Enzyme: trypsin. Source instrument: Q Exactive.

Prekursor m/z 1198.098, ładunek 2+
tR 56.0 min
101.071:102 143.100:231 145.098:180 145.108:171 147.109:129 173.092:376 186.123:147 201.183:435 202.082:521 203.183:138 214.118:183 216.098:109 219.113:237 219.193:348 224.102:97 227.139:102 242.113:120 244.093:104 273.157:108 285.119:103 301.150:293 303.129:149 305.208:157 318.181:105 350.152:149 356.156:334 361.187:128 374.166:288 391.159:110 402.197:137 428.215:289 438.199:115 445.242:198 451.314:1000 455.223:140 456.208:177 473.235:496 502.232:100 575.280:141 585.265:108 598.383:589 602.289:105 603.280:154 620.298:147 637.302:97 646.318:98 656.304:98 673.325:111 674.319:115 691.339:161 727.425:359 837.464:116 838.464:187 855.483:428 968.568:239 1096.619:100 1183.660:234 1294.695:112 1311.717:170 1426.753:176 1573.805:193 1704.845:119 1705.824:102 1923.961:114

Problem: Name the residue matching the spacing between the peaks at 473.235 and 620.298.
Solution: The peaks are 147.063 apart, matching phenylalanine (F) with residue mass 147.068.

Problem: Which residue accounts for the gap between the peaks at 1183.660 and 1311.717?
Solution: Peak-to-peak difference 128.057; matches glutamine (Q), residue mass 128.059.

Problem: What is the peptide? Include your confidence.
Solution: ATSNVFAMFDQSQIQEFK(itraq8) 0.99

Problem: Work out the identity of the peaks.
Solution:
  101.07 imm. Q
  145.10 a2
  173.09 b2
  186.12 int NV-CO
  202.08 int SN
  214.12 int NV
  216.10 int QS
  219.11 int FA
  242.11 b3-H2O
  244.09 int DQ
  285.12 int TSN-H2O
  301.15 int SNV
  303.13 int TSN
  318.18 int VFA
  350.15 int FAM
  356.16 b4-H2O
  361.19 int NVF
  374.17 b4
  391.16 int FDQ
  402.20 int TSNV
  445.24 a5
  451.31 y1
  455.22 b5-H2O
  456.21 b5-NH3
  473.24 b5
  598.38 y2
  602.29 b6-H2O
  603.28 b6-NH3
  620.30 b6
  673.33 b7-H2O
  674.32 b7-NH3
  691.34 b7
  727.43 y3
  837.46 y4-H2O
  838.46 y4-NH3
  855.48 y4
  968.57 y5
  1096.62 y6
  1183.66 y7
  1294.70 y8-NH3
  1311.72 y8
  1426.75 y9
  1573.81 y10
  1704.85 y11

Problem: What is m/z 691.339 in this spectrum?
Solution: The peak at m/z 691.339 is the ion b7, which here means the first 7 residues (ATSNVFA), charge 1+.